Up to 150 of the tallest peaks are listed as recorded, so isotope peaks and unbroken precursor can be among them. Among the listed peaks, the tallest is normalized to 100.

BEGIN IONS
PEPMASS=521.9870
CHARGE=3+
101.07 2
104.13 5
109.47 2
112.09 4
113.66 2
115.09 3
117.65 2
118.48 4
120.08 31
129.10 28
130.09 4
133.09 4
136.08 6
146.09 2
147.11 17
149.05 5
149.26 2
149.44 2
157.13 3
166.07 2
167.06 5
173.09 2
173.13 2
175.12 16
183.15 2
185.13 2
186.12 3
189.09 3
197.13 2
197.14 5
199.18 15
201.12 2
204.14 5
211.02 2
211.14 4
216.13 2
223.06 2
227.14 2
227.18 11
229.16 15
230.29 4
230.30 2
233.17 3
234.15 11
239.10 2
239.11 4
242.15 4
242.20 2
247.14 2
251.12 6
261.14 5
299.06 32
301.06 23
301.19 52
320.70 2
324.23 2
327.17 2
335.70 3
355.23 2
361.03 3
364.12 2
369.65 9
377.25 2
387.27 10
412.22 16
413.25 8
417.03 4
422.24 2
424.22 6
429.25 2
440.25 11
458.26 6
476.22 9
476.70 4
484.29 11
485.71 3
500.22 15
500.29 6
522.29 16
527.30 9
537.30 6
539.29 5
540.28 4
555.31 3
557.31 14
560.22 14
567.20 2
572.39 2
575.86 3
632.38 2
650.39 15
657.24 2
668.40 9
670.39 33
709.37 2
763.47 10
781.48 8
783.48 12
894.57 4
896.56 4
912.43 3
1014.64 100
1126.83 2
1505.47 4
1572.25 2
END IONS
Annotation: 101.07: imm(Q), 129.10: y1-H2O, 130.09: y1-NH3, 147.11: y1, 173.09: b3^2, 186.12: y2-H2O, 189.09: a2, 204.14: y2, 301.19: y3, 324.23: IPI internal, 327.17: b3-H2O, 335.70: y6^2, 355.23: LIQ internal, 412.22: y4-NH3, 429.25: y4, 440.25: b4-H2O, 458.26: b4, 537.30: b5-H2O, 540.28: y5-NH3, 555.31: b5, 557.31: y5, 650.39: b6-H2O, 668.40: b6, 670.39: y6, 763.47: b7-H2O, 781.48: b7, 783.48: y7, 894.57: b8, 896.56: y8
Putative IDs:
#1 ESKIPILLIQQPGK	0.99
Mods: none; Formula: C72H126N18O20; Calculated mass: 1562.9396 Da; Precursor error: -0.3 ppm; Share of listed intensity explained: 34%; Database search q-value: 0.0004; From protein: Processing of 1, ribonuclease P/MRP family, (S. cerevisiae) (Pop1, Q8K205); Position in protein: 622-635; Organism: Mus musculus; Residues whose order the peaks leave open: E1-K3

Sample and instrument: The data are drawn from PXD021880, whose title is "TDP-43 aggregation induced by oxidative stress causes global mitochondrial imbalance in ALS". Species: Mus musculus. The digesting enzyme was trypsin. MS/MS acquired on Q Exactive HF. Note that fragments of known charge are reported as if singly charged.